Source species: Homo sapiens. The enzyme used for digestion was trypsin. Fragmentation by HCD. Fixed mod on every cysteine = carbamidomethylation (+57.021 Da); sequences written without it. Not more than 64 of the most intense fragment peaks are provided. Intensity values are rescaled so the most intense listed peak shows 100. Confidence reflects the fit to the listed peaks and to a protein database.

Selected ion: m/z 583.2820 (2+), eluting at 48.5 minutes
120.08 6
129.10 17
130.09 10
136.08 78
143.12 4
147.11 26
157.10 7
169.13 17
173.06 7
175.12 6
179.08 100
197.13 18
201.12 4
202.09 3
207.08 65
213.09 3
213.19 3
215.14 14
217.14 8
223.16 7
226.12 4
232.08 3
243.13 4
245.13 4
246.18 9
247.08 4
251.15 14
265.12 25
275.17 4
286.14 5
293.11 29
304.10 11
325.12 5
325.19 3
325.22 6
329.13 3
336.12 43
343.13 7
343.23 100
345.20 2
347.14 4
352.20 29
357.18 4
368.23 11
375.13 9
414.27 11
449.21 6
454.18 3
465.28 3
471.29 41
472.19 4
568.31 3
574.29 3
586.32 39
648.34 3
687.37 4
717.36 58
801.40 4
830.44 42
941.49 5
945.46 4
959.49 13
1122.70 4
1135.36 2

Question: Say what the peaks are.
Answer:
129.10	y1-H2O
130.09	y1-NH3
136.08	immonium Y
147.11	y1
169.13	int PV-CO
173.06	int DG
179.08	a1
197.13	int PV
207.08	b1
215.14	int EI-CO
217.14	int IM-CO
226.12	int GAP
243.13	int EI
245.13	int IM
246.18	y2
247.08	int MD
304.10	int MDG
325.19	int GAPV
325.22	y3-H2O
336.12	b2
343.23	y3
375.13	int MDGA
414.27	y4
449.21	b3
471.29	y5
568.31	y6-H2O
586.32	y6
717.36	y7
830.44	y8
959.49	y9

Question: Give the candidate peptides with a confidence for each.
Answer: [Carbamyl]-YEIMDGAPVK [firm, 99%]

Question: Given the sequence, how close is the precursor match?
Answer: Calculated m/z: 583.2815; error: +0.8 ppm.

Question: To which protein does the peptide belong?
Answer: Vacuolar protein sorting-associated protein 26A (VPS26A, O75436), residues 233 to 242.

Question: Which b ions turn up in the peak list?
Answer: b1, b2 and b3.

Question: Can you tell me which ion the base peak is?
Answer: It is a1 at m/z 179.08: the first residue (Y), charge 1+, minus CO.